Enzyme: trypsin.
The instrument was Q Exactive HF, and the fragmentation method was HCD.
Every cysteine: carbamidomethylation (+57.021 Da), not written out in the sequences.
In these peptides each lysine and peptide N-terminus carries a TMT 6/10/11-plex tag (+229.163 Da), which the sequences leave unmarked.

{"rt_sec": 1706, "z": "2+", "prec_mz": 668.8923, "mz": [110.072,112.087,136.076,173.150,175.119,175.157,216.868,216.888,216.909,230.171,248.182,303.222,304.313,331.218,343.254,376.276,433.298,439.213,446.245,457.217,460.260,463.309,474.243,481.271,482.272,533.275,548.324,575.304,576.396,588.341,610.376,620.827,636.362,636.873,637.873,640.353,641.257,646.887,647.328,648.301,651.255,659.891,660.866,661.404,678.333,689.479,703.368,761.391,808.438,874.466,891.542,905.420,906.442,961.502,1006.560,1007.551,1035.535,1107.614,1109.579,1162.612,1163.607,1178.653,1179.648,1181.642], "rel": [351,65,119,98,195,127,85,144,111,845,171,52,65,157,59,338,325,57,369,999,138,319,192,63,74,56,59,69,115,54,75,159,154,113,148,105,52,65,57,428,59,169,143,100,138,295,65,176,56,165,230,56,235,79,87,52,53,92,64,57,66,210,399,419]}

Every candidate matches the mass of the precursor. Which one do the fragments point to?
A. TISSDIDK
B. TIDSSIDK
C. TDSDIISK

The answer is C.

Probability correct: 99%
What each peak is:
230.171,tag ion
648.301,b4
446.245,b2
376.276,y1
463.309,y2
689.479,y4
891.542,y6
761.391,b5
659.891,p-H2O 2+
874.466,b6
331.218,b1
576.396,y3
1006.560,y7
961.502,b7
533.275,b3
303.222,a1